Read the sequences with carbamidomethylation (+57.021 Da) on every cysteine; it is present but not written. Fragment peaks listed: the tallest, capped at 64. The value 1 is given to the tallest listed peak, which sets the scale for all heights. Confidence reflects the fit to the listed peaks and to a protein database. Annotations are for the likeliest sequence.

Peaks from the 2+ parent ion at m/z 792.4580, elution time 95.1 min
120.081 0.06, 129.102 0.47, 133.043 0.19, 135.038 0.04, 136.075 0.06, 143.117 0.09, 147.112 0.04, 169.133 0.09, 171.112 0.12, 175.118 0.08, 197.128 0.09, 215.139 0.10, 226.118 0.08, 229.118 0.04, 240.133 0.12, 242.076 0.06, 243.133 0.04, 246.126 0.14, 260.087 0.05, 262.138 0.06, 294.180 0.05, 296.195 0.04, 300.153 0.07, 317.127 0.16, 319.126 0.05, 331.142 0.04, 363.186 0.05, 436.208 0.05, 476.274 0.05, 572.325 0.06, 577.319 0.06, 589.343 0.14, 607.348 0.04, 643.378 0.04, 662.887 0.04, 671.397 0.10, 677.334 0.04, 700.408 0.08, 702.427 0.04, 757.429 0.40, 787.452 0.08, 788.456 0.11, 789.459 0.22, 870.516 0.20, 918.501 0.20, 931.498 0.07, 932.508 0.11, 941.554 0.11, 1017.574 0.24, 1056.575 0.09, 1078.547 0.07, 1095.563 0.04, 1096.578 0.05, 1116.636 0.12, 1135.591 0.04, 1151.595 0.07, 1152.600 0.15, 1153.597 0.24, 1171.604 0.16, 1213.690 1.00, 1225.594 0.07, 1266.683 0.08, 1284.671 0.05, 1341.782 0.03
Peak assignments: 175.118 is y1 +R, 589.343 is y5, 702.427 is y6 +L, 789.459 is y7 +S, 918.501 is y8 +E, 1017.574 is y9 +V, 1116.636 is y10 +V, 1213.690 is y11 +P, 607.348 is y11++, 1341.782 is y12 +K, 671.397 is y12++, 243.133 is b2 +LE, 662.887 is y12-NH3++, 215.139 is a2, 296.195 is int. PVV, 120.081 is Imm-F
Peptide call: LEKPVVESLPFGLR - high, 99%
Calculated monoisotopic mass: 1582.9083 Da
Intensity explained: 35%

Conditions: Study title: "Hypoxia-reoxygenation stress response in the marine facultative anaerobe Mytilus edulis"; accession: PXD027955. Taxon: Mytilus edulis. Sample conditions: material: digestive gland mitochondria; extract: phosphoprotein enrichment; treatment: normoxic control. The enzyme used for digestion was trypsin. The peptides were measured on Q Exactive.